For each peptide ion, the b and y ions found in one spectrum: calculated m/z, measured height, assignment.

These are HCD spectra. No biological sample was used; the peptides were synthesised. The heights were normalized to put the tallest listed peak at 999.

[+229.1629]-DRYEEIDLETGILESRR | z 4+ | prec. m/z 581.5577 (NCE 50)
175.119 490 y1
209.630 90 y3^2
251.153 90 b2^2
274.151 10 y4^2
330.693 30 y5^2
332.684 20 b3^2
345.197 200 b1
387.235 20 y6^2
397.206 160 b4^2
415.746 20 y7^2
418.252 40 y3
461.727 290 b5^2
466.270 50 y8^2
501.298 30 b2
518.269 80 b6^2
530.791 10 y9^2
547.295 30 y4
575.783 999 b7^2
587.333 30 y10^2
632.325 70 b8^2
644.846 10 y11^2
660.379 20 y5
696.846 50 b9^2
793.404 20 b4
922.447 50 b5
1150.558 60 b7

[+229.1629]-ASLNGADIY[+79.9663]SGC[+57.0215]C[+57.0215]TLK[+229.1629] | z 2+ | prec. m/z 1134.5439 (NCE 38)
301.207 500 b1
376.276 999 y1
388.239 529 b2
489.360 330 y2
501.323 250 b3
590.407 140 y3
615.366 320 b4
672.388 190 b5
743.425 210 b6
750.438 140 y4
858.452 619 b7
910.469 100 y5
967.490 150 y6
971.536 210 b8
1054.522 220 y7
1410.636 130 y9

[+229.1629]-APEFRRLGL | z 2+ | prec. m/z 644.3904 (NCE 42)
132.102 60 y1
189.123 100 y2
301.207 999 b1
302.207 110 y3
381.243 40 y6^2
398.260 50 b2
415.740 70 b5^2
458.309 350 y4
493.790 140 b6^2
494.290 250 y8^2
527.303 490 b3
578.843 160 b8^2
674.371 160 b4
761.478 170 y6
830.472 80 b5
987.573 260 y8

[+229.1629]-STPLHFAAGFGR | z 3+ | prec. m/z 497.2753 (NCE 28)
175.119 20 y1
232.140 10 y2
363.190 10 y7^2
379.209 20 y3
383.226 999 b5^2
418.250 120 b2
431.720 300 y8^2
436.230 160 y4
456.761 310 b6^2
492.279 270 b7^2
507.267 350 y5
515.303 10 b3
527.798 90 b8^2
536.788 10 y10^2
556.309 30 b9^2
578.305 649 y6
628.387 939 b4
629.843 10 b10^2
658.353 10 b11^2
725.373 669 y7
765.446 50 b5
862.432 50 y8

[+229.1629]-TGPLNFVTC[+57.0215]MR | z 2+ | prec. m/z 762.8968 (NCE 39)
175.119 649 y1
306.159 190 y2
331.218 729 b1
388.239 549 b2
466.190 160 y3
485.292 50 b3
567.238 270 y4
598.376 330 b4
666.306 220 y5
712.419 999 b5
813.375 200 y6
859.488 619 b6
927.418 240 y7
958.556 270 b7
1040.502 70 y8
1059.604 120 b8
1137.554 330 y9
1194.576 609 y10
1219.634 50 b9
1350.675 190 b10

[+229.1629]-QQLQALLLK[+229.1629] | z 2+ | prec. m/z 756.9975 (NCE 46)
358.229 989 b1
376.276 519 y1
486.287 999 b2
489.360 310 y2
599.371 450 b3
602.444 170 y3
715.528 90 y4
727.430 679 b4
786.565 80 y5
798.467 420 b5
911.551 170 b6
914.624 20 y6
1024.635 40 b7
1027.708 10 y7

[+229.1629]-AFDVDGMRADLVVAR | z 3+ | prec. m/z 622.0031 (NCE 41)
175.119 999 y1
246.156 130 y2
301.207 310 b1
345.224 140 y3
444.293 130 y4
448.276 120 b2
450.275 30 y8^2
515.795 20 y9^2
544.306 719 y10^2
557.377 420 y5
561.284 30 b8^2
563.303 659 b3
601.819 10 y11^2
651.353 100 y12^2
654.316 310 b10^2
662.371 90 b4
672.404 110 y6
710.858 110 b11^2
743.441 180 y7
760.392 70 b12^2
777.398 240 b5
782.401 10 y14^2
809.927 20 b13^2
834.419 110 b6
845.445 20 b14^2
965.460 20 b7

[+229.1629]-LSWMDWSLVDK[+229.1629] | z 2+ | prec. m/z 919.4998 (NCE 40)
343.254 490 b1
376.276 999 y1
430.286 490 b2
491.303 260 y2
590.371 220 y3
616.366 220 b3
703.455 130 y4
747.406 110 b4
790.487 210 y5
862.433 649 b5
976.567 150 y6
1048.512 70 b6
1091.593 50 y7
1135.544 110 b7
1222.634 50 y8

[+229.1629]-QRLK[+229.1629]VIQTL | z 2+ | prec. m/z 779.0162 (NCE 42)
132.102 230 y1
358.229 230 b1
361.208 230 y3
492.840 689 b4^2
514.330 390 b2
542.374 949 b5^2
598.916 829 b6^2
627.414 280 b3
662.945 999 b7^2

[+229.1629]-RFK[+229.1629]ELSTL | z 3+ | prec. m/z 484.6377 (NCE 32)
132.102 914 y1
193.639 276 b1^2
233.150 999 y2
320.182 106 y3
445.802 170 b3^2
510.324 595 b4^2
566.866 404 b5^2
610.382 702 b6^2
660.906 531 b7^2

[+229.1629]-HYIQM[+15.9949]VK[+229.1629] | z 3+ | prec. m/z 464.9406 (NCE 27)
238.176 20 y2^2
265.650 140 b2^2
311.693 120 y3^2
322.192 190 b3^2
367.229 410 b1
375.723 270 y4^2
376.276 949 y1
386.221 999 b4^2
432.265 20 y5^2
459.739 719 b5^2
475.344 769 y2
509.273 50 b6^2
513.796 10 y6^2
530.292 639 b2
622.380 440 y3
643.377 689 b3
750.438 150 y4
771.435 140 b4
918.471 20 b5

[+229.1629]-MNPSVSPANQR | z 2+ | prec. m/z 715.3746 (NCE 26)
175.119 274 y1
361.211 659 b1
475.254 999 b2
585.310 165 y5
659.338 66 b4
672.342 318 y6
758.407 450 b5
771.411 77 y7
845.439 450 b6
955.496 922 y9
1013.529 88 b8
1069.538 746 y10
1127.572 121 b9
1255.630 187 b10